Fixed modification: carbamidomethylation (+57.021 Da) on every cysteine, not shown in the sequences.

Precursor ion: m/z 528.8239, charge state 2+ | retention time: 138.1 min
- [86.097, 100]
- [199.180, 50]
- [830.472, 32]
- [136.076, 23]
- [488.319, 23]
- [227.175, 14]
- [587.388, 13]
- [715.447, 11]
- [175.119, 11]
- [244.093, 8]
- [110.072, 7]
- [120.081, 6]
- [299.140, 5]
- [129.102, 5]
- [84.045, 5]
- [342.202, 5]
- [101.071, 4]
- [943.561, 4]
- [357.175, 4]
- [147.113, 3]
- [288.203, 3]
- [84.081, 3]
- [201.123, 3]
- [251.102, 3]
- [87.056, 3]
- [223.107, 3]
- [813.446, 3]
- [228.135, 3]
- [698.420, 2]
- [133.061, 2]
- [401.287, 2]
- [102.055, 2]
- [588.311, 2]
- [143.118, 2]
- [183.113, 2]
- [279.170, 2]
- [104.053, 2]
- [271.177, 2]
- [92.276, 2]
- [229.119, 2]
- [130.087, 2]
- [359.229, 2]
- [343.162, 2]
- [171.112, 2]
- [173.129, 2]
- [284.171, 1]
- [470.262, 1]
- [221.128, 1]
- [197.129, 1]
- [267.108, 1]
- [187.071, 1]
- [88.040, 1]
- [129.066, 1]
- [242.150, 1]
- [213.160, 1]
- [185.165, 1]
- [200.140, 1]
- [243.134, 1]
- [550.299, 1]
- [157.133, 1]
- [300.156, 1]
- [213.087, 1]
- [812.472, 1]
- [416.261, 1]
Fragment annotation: 86.097 -> immonium L/I; 199.180 -> a2; 830.472 -> y7; 488.319 -> y4; 227.175 -> b2; 587.388 -> y5; 715.447 -> y6; 175.119 -> y1; 244.093 -> int DQ; 84.045 -> immonium Q-NH3; 342.202 -> b3; 101.071 -> immonium Q; 943.561 -> y8; 357.175 -> int LDQ; 288.203 -> y2; 201.123 -> int SI; 813.446 -> y7-NH3; 228.135 -> int QV; 698.420 -> y6-NH3; 401.287 -> y3; 183.113 -> int SI-H2O; 271.177 -> y2-NH3; 229.119 -> int LD; 343.162 -> int DQV; 173.129 -> int SI-CO; 470.262 -> b4; 88.040 -> immonium D; 200.140 -> int QV-CO
Rank 1: LLDQVSILR
How sure: very high
Modified residues: none | Elemental formula: C47H85N13O14 | Calculated mass: 1055.6339 Da | Precursor error: -0.6 ppm | Explained intensity: 76% | Backbone bonds with an ion: 8 of 8 | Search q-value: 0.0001

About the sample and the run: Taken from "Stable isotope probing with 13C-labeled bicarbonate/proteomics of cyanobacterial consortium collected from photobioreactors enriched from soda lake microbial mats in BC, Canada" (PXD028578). Stable isotope probing with 13C-bicarbonate combined with metaproteomics was used to follow carbon transfer from the cyanobacterium Candidatus Phormidium alkaliphilum to heterotrophic members of an alkaliphilic soda-lake consortium. Cultures from a stirred photobioreactor received 2% 13C bicarbonate under a 16:8 h light:dark cycle. Samples were taken initially and at the end of each day and night over two days. Protein cleavage by trypsin. Fragmentation by HCD; spectra measured on Q Exactive.